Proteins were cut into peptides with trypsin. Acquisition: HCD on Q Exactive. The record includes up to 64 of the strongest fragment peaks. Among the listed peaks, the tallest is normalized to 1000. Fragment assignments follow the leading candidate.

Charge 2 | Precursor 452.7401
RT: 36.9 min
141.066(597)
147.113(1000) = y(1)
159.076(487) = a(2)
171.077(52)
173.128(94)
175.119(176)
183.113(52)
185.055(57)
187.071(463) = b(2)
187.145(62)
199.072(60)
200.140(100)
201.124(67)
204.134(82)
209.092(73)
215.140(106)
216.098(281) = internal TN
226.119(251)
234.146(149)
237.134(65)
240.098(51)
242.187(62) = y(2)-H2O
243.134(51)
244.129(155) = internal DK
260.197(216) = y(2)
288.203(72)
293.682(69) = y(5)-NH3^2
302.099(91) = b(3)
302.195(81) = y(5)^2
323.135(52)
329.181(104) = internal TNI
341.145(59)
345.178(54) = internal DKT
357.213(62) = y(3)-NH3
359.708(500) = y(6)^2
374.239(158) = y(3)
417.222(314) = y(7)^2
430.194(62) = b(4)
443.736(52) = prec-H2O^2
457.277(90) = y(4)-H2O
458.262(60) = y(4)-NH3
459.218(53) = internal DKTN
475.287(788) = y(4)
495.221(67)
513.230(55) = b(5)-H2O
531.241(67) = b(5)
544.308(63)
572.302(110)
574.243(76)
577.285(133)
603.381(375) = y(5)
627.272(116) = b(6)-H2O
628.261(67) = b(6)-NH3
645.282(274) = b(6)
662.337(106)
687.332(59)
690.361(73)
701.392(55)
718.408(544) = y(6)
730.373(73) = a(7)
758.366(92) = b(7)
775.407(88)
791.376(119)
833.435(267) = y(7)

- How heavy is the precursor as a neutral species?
  Mass (neutral) 903.466 Da, computed as (m/z − 1.00728) × 2.

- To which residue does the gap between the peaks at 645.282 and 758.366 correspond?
  The two peaks differ by 113.084; this matches leucine or isoleucine (L/I), residue mass 113.084.

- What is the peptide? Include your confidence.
  1) ADDKTNIK, 0.99

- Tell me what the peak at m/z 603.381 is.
  m/z 603.381 is assigned as y(5), that is, the last 5 residues (KTNIK), charge 1+.

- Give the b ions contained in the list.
  b2, b3, b4, b5, b6 and b7.

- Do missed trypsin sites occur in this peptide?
  1; cleavage was missed after K4.

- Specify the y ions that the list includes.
  y1, y2, y3, y4, y5, y6 and y7.